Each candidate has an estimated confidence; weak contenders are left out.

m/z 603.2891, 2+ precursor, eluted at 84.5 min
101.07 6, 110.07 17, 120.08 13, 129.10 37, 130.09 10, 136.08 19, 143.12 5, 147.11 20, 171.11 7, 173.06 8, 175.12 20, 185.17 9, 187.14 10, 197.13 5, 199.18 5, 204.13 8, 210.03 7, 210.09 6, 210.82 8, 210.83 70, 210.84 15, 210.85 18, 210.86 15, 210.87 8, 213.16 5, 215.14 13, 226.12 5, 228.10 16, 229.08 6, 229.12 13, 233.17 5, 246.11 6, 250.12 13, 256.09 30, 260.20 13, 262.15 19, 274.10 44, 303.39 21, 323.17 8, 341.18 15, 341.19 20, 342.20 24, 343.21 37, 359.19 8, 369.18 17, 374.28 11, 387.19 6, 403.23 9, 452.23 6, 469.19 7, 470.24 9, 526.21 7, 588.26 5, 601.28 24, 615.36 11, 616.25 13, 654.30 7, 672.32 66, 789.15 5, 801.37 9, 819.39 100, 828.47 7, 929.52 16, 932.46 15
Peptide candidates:
1) N(deam)GTLFAMEHGK, probability 0.98
Modifications: deamidation on N1
Molecular formula: C52H80N14O17S
Mass error: +7.4 ppm
Share of listed intensity explained: 51%
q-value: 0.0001
Observed mass: 1204.564 Da
Stretches of unproven order: N1-G2
Assigned peaks: imm H at 110.07, imm F at 120.08, y1-H2O at 129.10, y1-NH3 at 130.09, y1 at 147.11, b2 at 173.06, int. TL-CO at 187.14, int. TL-H2O at 197.13, y2 at 204.13, int. TL at 215.14, a3 at 246.11, b3-H2O at 256.09, b3 at 274.10, y3 at 341.19, a4 at 359.19, b4-H2O at 369.18, b4 at 387.19, y4-H2O at 452.23, int. AMEH at 469.19, y4 at 470.24, y5 at 601.28, y6-H2O at 654.30, y6 at 672.32, y7-H2O at 801.37, y7 at 819.39, y8 at 932.46

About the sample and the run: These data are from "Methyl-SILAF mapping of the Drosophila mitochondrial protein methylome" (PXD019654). The sample was obtained from Drosophila melanogaster. Protease: trypsin. Note that fragmentation was by HCD.